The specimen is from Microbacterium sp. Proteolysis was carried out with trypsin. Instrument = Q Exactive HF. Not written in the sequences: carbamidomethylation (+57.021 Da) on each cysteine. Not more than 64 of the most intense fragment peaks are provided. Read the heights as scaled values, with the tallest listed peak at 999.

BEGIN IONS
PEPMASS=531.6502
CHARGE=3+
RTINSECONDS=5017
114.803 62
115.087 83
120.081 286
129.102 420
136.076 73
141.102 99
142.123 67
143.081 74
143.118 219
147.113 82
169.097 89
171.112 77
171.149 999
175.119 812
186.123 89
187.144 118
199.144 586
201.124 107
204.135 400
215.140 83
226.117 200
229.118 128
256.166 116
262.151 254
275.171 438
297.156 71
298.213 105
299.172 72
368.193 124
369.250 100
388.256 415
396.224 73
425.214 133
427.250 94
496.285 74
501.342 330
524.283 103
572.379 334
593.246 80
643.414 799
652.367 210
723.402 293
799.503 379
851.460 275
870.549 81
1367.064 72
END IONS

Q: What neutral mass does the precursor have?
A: 1591.929 Da, the result of (m/z minus 1.00728) times 3.

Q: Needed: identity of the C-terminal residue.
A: K, lysine.

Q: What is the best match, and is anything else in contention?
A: VVVEPAGAAGVAAILAGK
Confidence: 99%

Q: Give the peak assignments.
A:
147.11 y(1) +K
204.14 y(2) +G
275.17 y(3) +A
388.26 y(4) +L
501.34 y(5) +I
572.38 y(6) +A
643.41 y(7) +A
799.50 y(9) +GV
870.55 y(10) +A
199.14 b(2) +VV
298.21 b(3) +V
427.25 b(4) +E
652.37 b(7) +PAG
723.40 b(8) +A
851.46 b(10) +AG
129.10 y(1)-H2O
186.12 y(2)-H2O
171.15 a(2)
115.09 int(AA-CO)
141.10 int(PA-CO)
143.08 int(AA)
143.12 int(VA-CO)
169.10 int(PA)
171.11 int(VA)
201.12 int(VE-CO)
226.12 int(PAG)
229.12 int(VE)
256.17 int(AAI)
297.16 int(PAGA)
299.17 int(AAGV)
368.19 int(PAGAA)
369.25 int(AAIL)
425.21 int(PAGAAG)

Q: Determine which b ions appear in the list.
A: b2, b3, b4, b7, b8 and b10.